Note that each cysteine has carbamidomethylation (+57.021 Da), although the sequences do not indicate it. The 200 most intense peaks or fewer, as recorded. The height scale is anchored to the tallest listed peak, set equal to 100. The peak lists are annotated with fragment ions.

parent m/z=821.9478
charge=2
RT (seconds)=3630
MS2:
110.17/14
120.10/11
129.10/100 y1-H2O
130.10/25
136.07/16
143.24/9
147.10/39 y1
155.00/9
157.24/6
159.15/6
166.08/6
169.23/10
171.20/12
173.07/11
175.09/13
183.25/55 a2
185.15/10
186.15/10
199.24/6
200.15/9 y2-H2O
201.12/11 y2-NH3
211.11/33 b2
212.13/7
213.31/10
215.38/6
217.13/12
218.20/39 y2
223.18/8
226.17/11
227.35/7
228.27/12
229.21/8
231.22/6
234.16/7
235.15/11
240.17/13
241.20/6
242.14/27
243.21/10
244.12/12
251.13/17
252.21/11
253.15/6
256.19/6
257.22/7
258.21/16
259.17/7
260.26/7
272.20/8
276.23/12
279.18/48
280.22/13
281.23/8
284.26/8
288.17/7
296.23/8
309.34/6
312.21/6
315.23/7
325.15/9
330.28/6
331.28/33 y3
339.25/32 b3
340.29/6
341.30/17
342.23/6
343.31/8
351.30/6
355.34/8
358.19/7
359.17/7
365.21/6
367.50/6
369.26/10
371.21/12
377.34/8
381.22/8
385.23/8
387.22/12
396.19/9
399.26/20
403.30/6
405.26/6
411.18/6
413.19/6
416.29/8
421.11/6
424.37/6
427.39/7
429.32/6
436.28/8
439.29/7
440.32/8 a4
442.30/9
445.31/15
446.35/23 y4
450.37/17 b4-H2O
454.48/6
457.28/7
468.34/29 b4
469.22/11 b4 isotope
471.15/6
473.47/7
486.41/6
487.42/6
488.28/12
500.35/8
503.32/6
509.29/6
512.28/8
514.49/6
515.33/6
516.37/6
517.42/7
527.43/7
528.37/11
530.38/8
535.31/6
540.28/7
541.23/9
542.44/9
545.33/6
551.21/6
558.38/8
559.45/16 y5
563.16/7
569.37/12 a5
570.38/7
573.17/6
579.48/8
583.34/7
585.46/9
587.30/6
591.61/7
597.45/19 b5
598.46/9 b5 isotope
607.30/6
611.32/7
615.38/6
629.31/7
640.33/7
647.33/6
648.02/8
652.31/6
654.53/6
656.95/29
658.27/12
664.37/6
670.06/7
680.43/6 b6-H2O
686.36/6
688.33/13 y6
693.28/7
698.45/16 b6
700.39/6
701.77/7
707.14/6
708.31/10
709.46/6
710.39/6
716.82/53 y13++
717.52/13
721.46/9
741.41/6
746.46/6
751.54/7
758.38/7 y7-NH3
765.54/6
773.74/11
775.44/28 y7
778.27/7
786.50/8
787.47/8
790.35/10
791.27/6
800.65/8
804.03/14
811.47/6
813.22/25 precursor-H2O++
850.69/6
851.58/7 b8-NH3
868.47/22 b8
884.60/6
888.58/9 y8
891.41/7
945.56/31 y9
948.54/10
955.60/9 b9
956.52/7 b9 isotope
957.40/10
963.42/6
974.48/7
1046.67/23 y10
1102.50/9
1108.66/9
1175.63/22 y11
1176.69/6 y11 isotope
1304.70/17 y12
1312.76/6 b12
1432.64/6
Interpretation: PLKEETGISELDIAK (prob. 99%)
Calculated monoisotopic mass: 1641.8825 Da; Mass error: -0.9 ppm; Explained intensity: 36%; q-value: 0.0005

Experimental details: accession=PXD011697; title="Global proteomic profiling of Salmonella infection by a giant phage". Sample details: organism: Salmonella enterica serovar Typhimurium; material: cells; medium: M9CA medium with glucose. For digestion, trypsin was used. Instrument = Orbitrap Fusion Lumos. Fragment masses are of low resolution, good to about 0.5 m/z.